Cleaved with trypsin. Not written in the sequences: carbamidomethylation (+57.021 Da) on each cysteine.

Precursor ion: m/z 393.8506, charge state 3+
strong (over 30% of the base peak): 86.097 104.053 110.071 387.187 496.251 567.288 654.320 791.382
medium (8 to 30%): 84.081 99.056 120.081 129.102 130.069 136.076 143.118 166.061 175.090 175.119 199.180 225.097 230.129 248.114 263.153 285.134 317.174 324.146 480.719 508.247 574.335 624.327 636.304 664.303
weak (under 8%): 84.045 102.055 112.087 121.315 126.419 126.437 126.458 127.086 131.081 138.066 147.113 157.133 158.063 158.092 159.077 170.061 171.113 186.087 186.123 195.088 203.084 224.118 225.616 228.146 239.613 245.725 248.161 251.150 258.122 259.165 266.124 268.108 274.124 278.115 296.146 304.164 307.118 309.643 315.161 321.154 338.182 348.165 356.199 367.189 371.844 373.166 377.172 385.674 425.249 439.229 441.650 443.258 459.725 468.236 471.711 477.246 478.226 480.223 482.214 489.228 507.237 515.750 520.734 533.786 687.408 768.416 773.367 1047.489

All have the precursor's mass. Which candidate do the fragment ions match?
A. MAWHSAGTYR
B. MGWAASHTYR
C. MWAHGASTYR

Option A.

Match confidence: 99%
Ions assigned:
175.119 → y1
338.182 → y2
439.229 → y3
496.251 → y4
567.288 → y5
654.320 → y6
791.382 → y7
489.228 → y8(2+)
203.084 → b2
158.092 → y1-NH3
321.154 → y2-NH3
636.304 → y6-H2O
773.367 → y7-H2O
387.187 → y7-H2O(2+)
480.223 → y8-H2O(2+)
480.719 → y8-NH3(2+)
515.750 → y9-H2O(2+)
175.090 → a2
131.081 → SA-CO internal
159.077 → SA internal
225.097 → HS internal
230.129 → AW-CO internal
258.122 → AW internal
324.146 → WH internal
482.214 → AWHS internal
104.053 → immonium M
110.071 → immonium H
112.087 → immonium R-NH3
136.076 → immonium Y